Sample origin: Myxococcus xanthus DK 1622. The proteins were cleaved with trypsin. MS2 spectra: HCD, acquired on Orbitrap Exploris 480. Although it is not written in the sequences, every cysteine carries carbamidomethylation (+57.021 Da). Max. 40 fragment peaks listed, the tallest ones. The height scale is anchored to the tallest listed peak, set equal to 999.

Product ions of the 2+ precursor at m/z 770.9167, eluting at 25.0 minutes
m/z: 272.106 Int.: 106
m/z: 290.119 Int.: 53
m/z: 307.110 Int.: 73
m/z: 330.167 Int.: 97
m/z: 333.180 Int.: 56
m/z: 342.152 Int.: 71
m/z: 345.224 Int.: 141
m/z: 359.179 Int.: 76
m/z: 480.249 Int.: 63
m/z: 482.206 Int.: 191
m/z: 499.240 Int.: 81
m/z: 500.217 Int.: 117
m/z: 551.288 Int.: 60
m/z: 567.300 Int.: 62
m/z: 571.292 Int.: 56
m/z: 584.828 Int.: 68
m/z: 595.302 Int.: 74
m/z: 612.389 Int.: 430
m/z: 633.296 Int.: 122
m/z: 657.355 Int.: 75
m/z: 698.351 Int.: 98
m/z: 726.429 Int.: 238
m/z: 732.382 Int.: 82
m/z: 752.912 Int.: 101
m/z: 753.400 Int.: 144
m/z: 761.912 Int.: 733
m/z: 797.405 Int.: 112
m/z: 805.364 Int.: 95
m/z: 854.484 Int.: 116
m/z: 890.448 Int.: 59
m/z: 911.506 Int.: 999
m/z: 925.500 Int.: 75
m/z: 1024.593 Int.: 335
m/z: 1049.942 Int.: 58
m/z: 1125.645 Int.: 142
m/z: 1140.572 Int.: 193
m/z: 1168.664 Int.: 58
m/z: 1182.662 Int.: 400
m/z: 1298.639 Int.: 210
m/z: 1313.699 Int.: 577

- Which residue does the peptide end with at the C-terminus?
  Arginine (R)

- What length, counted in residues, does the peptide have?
  It contains 15 residues.

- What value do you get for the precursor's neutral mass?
  It is 1539.819 Da, since (m/z − 1.00728) × 2 gives that value.

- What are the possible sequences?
  QVMGTIGQNPGLLGR (high, 99%)

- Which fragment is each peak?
  y9 at 911.51 | prec-H2O 2+ at 761.91 | y13 at 1313.70 | y6 at 612.39 | y12 at 1182.66 | y10 at 1024.59 | y7 at 726.43 | y11 at 1125.65 | y3 at 345.22 | b5-NH3 at 500.22 | y8 at 854.48 | b8-H2O at 797.41 | internal MGT-H2O at 272.11 | b5-H2O at 499.24 | b3 at 359.18 | y13 2+ at 657.36 | b3-NH3 at 342.15 | internal MGT at 290.12

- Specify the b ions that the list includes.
  b3.

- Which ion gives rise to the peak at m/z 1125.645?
  The ion y11 gives the peak at m/z 1125.645; it corresponds to the last 11 residues (TIGQNPGLLGR), charge 1+.